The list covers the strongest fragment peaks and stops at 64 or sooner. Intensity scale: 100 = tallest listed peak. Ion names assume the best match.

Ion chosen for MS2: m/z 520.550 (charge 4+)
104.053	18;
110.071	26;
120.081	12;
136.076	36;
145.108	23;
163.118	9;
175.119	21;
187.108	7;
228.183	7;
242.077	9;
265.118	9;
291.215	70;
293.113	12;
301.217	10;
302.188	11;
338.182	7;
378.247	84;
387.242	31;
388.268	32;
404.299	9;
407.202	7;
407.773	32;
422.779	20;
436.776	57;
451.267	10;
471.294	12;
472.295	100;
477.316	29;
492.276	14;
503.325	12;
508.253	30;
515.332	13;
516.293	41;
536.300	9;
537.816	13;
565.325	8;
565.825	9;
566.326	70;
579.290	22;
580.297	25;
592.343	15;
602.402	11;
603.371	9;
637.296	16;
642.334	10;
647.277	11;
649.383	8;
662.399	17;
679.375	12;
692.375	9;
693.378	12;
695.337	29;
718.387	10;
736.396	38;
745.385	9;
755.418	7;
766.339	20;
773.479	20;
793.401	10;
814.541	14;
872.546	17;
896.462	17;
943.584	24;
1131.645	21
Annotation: 291.215 is y1 +K[iTRAQ4plex] | 378.247 is y2 +S | 477.316 is y3 +V | 592.343 is y4 +D | 679.375 is y5 +S | 736.396 is y6 +G | 603.371 is b3 +[iTRAQ4plex]-K[iTRAQ4plex]AD | 302.188 is b3²⁺ | 773.479 is b5 +IG | 387.242 is b5²⁺ | 872.546 is b6 +V | 436.776 is b6²⁺ | 943.584 is b7 +A | 472.295 is b7²⁺ | 537.816 is b8²⁺ +M | 1131.645 is b9 +G | 566.326 is b9²⁺ | 718.387 is y6-H2O | 516.293 is p-NH3⁴⁺ | 187.108 is internal VS | 104.053 is imm(M) | 145.108 is whole tag
Top candidate: [iTRAQ4plex]-K[iTRAQ4plex]ADIGVAMGIVGSDVSK[iTRAQ4plex]
ID confidence: 0.99
Modifications: an iTRAQ 4-plex tag on the N-terminus, an iTRAQ 4-plex tag on K1 and an iTRAQ 4-plex tag on K17; Bonds covered: 12 of 16; Organism: Mus musculus; Neutral mass: 2078.171 Da

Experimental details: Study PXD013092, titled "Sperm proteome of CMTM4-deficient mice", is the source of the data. Sample from Mus musculus. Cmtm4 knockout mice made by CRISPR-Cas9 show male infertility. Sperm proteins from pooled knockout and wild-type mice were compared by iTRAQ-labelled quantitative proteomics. Recorded for this sample: material: sperm; itraq mix: Cmtm4 knockout and wild type. The protease used was trypsin. Measurements were performed with Q Exactive as the instrument.